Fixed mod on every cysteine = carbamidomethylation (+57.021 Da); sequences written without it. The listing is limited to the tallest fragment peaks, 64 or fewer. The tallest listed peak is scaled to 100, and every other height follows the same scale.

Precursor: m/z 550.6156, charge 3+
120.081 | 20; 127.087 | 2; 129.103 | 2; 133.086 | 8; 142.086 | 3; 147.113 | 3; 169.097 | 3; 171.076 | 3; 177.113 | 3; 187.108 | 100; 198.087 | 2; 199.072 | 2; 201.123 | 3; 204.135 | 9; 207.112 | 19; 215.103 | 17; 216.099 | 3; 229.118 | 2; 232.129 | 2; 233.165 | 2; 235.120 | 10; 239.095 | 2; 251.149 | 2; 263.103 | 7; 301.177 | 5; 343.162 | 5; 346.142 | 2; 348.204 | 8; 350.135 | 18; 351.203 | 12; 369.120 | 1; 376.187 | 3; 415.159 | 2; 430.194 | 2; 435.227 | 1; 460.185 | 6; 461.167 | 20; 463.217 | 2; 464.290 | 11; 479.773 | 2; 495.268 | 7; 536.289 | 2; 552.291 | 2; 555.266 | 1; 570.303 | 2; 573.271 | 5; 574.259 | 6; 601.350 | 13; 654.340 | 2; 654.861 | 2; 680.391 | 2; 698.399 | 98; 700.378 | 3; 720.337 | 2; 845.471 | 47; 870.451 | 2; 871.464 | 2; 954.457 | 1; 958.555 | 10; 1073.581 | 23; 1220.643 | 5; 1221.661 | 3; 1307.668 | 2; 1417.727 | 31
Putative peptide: DVQSFDLFPHLFGK
ID confidence: almost certain
Mods: none
Chemical formula: C79H112N18O21
Calculated mass: 1648.8249 Da
Precursor error: +0.0 ppm
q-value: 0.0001
Source protein: SUN domain-containing ossification factor (LOC113501335, A0A7E5WC88)
Protein positions: 374-387
Taxon: Trichoplusia ni
Order taken from the database: D1-V2
Peak labels:
120.081 | 20 = immonium F; 127.087 | 2 = none; 129.103 | 2 = y1-H2O; 133.086 | 8 = none; 142.086 | 3 = none; 147.113 | 3 = y1; 169.097 | 3 = none; 171.076 | 3 = none; 177.113 | 3 = none; 187.108 | 100 = a2; 198.087 | 2 = internal QS-H2O; 199.072 | 2 = none; 201.123 | 3 = internal DL-CO; 204.135 | 9 = y2; 207.112 | 19 = none; 215.103 | 17 = b2; 216.099 | 3 = internal QS; 229.118 | 2 = internal DL; 232.129 | 2 = none; 233.165 | 2 = none; 235.120 | 10 = internal PH; 239.095 | 2 = none; 251.149 | 2 = internal HL; 263.103 | 7 = internal FD; 301.177 | 5 = y5 2+; 343.162 | 5 = b3; 346.142 | 2 = none; 348.204 | 8 = internal PHL; 350.135 | 18 = internal SFD; 351.203 | 12 = y3; 369.120 | 1 = none; 376.187 | 3 = internal FDL; 415.159 | 2 = none; 430.194 | 2 = b4; 435.227 | 1 = none; 460.185 | 6 = none; 461.167 | 20 = none; 463.217 | 2 = internal SFDL; 464.290 | 11 = y4; 479.773 | 2 = y8 2+; 495.268 | 7 = none; 536.289 | 2 = none; 552.291 | 2 = internal PHLFG; 555.266 | 1 = none; 570.303 | 2 = none; 573.271 | 5 = none; 574.259 | 6 = none; 601.350 | 13 = y5; 654.340 | 2 = y11 2+; 654.861 | 2 = none; 680.391 | 2 = none; 698.399 | 98 = y6; 700.378 | 3 = none; 720.337 | 2 = none; 845.471 | 47 = y7; 870.451 | 2 = none; 871.464 | 2 = none; 954.457 | 1 = none; 958.555 | 10 = y8; 1073.581 | 23 = y9; 1220.643 | 5 = y10; 1221.661 | 3 = none; 1307.668 | 2 = y11; 1417.727 | 31 = y12-H2O

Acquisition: Species listed for the study: Spodoptera frugiperda and Trichoplusia ni. Experimental condition: strain: High Five; material: cells; extract: tryptic peptides, high pH reversed-phase prefractionated; method: MaxQuant Andromeda peak list, HCD FTMS. Protease used: trypsin. Processing: isotope clusters collapsed and converted to charge 1; other peaks left as measured.